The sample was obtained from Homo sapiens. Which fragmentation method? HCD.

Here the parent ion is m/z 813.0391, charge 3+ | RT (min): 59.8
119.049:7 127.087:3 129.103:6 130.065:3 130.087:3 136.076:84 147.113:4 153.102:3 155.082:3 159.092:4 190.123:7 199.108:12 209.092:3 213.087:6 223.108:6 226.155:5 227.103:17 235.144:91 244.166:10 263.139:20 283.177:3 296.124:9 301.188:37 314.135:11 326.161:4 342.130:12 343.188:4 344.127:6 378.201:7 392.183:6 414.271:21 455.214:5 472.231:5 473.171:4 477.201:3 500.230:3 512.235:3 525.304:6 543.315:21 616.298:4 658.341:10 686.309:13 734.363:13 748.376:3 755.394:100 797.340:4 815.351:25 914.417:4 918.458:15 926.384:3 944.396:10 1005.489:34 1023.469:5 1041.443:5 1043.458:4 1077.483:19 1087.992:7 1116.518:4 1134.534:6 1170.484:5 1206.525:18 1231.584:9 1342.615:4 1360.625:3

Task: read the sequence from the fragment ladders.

From precursor m/z 813.0391 and charge 3+, the neutral mass comes to 2436.095 Da.

With water plus a proton (19.018) as the starting point, the y ladder from the C-terminus reads:
y1 147.113: +128.095 = K
y2 244.166: +97.053 = P
y3 301.188: +57.022 = G
y4 414.271: +113.083 = L/I
y5 543.315: +129.044 = E
y6 658.341: +115.026 = D
y7 755.394: +97.053 = P
y8 918.458: +163.064 = Y
y9 1005.489: +87.031 = S
y10 1134.534: +129.045 = E
y11 1231.584: +97.050 = P
y12 1360.625: +129.041 = E
MH+ exceeds the last y ion by 1076.48, corresponding to unidentified residues

For the b series, read from the N-terminus and start from a proton (1.007):
b2 263.139: +262.132 = possibly V + Y (order not shown)
b3 392.183: +129.044 = E
b5 734.363: +342.180 = possibly R + W (order not shown)
b ion 1077.483: +343.120 = unidentified residues
b ion 1206.525: +129.042 = E

Putting the steps together: [262.132]E[342.180][343.120]EPESYPDELGPK. This is not a full sequence. Each L may be isoleucine.

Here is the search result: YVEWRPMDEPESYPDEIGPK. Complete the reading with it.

262.132 Da is YV, whose residues add up to 262.132.
342.180 Da is WR, whose residues add up to 342.180.
343.120 Da is PMD, whose residues add up to 343.120.
Its calculated mass is 2436.094 Da, and the precursor gives 2436.095.

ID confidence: confident, 99%
Fragment assignments: 147.113 y(1) +K, 244.166 y(2) +P, 301.188 y(3) +G, 414.271 y(4) +I, 543.315 y(5) +E, 658.341 y(6) +D, 755.394 y(7) +P, 378.201 y(7)(2+), 918.458 y(8) +Y, 1005.489 y(9) +S, 1134.534 y(10) +E, 1231.584 y(11) +P, 616.298 y(11)(2+), 1360.625 y(12) +E, 1023.469 y(17)(2+), 1087.992 y(18)(2+) +E, 263.139 b(2) +YV, 392.183 b(3) +E, 734.363 b(5) +WR, 1077.483 b(8) +PMD, 1206.525 b(9) +E, 129.103 y(1)-H2O, 130.087 y(1)-NH3, 226.155 y(2)-H2O, 283.177 y(3)-H2O, 525.304 y(5)-H2O, 1116.518 y(10)-H2O, 1342.615 y(12)-H2O, 235.144 a(2), 127.087 int(GP-CO), 155.082 int(GP), 199.108 int(EP-CO), 209.092 int(EP-H2O), 213.087 int(PD), 227.103 int(EP), 296.124 int(PES-H2O), 314.135 int(PES), 342.130 int(DEP), 343.188 int(WR), 344.127 int(PMD), 455.214 int(PDEI), 472.231 int(EWR), 473.171 int(PMDE), 477.201 int(PESY), 500.230 int(RPMD), 512.235 int(PDEIG), 136.076 immonium Y, 159.092 immonium W